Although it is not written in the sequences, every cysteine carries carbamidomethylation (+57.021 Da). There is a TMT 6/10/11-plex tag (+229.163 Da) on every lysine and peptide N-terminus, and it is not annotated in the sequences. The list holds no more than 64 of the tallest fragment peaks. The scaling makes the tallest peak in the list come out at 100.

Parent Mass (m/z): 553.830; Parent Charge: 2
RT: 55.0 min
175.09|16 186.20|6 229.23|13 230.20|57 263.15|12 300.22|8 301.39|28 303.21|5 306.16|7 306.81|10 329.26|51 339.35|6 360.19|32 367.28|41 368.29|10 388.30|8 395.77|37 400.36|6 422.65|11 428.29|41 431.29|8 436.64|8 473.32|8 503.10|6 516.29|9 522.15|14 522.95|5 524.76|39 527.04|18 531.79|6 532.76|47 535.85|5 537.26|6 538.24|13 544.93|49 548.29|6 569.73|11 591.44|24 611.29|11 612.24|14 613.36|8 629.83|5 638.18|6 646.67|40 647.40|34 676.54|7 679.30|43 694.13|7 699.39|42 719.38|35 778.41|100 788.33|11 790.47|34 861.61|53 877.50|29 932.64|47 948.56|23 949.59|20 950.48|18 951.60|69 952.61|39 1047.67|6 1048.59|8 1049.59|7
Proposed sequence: VVYQAAAR
How sure: high, 99%
Modified residues: only the fixed ones | Chemical formula: C47[13C]4H84N13[15N]O13 | Theoretical neutral mass: 1105.6447 Da | From protein: Aldehyde dehydrogenase (PAPYR_6856, A0ABQ8UEA7) | Measured neutral mass: 1105.645 Da | Order taken from the database: none
Assignments: {"175.09": "y_1", "388.30": "y_4", "516.29": "y_5", "679.30": "y_6", "778.41": "y_7", "329.26": "b_1", "428.29": "b_2", "591.44": "b_3", "719.38": "b_4", "790.47": "b_5", "861.61": "b_6", "932.64": "b_7", "229.23": "y_2-NH3", "300.22": "y_3-NH3", "301.39": "a_1", "400.36": "a_2", "544.93": "precursor-H2O 2+"}

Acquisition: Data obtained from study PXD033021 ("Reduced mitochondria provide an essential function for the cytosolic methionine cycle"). The sample was sourced from Paratrimastix pyriformis. Sample conditions: material: cells; tmt channels: differential centrifugation subcellular fractions (LOPIT). Proteins were digested with trypsin. Fragmentation by CID; spectra measured on Orbitrap Fusion. Expect fragment mass errors of up to 0.5 m/z.